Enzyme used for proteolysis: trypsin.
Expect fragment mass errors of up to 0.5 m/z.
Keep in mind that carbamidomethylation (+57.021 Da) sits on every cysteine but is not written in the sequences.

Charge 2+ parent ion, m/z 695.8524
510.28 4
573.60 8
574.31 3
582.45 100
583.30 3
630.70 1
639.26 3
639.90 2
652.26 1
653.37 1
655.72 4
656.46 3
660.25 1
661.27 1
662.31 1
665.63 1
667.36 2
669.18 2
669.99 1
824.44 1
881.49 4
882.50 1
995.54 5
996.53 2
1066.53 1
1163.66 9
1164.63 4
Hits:
1. INPANGNTVYAEK (high)
Mods: none | Calculated monoisotopic mass: 1389.6888 Da | Error: +1.0 ppm | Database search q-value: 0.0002 | Order not shown by the fragments: P3-A4, N5-K13
Ions assigned: 582.45: y11++; 1163.66: y11; 995.54: y9; 1164.63: y11 13C; 639.26: y12++; 996.53: y9 13C